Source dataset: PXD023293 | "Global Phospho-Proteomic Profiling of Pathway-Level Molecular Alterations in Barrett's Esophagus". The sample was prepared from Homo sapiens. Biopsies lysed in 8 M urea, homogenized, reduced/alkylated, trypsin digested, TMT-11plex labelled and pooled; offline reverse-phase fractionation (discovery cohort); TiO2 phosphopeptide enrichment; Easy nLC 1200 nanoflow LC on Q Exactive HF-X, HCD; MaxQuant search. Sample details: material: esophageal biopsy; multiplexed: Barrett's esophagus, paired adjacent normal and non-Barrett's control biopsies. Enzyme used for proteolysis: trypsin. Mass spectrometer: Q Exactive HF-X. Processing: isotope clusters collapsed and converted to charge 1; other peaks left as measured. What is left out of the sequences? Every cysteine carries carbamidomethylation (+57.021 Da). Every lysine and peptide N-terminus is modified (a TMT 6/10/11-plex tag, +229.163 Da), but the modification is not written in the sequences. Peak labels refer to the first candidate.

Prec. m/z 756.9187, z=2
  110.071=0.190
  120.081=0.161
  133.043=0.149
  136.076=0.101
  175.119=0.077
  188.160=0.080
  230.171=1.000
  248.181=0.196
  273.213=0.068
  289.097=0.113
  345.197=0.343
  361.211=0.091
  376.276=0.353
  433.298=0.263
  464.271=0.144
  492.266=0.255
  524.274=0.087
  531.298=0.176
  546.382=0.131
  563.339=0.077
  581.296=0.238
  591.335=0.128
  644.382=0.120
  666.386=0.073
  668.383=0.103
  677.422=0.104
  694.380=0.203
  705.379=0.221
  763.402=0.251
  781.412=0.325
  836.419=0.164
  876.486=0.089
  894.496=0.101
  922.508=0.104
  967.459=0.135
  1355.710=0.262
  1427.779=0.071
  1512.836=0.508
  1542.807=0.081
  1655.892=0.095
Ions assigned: 120.081 is immonium F | 230.171 is whole tag | 345.197 is b1 | 376.276 is y1 | 433.298 is y2 | 464.271 is a2 | 492.266 is b2 | 546.382 is y3 | 563.339 is a3 | 591.335 is b3 | 677.422 is y4 | 705.379 is b4 | 836.419 is b5 | 922.508 is y6 | 967.459 is b6 | 1512.836 is precursor
Hits:
1) DFVNMMLGK: 99%
Mods: only the fixed ones
Calculated mass: 1511.8246 Da
Intensity explained: 55%
Cleavages seen: 8 of 8
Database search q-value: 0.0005
Protein match: Allograft inflammatory factor 1-like (AIF1L, Q9BQI0)
Position in protein: 107-115
Protein's organism: Homo sapiens
Observed mass: 1511.823 Da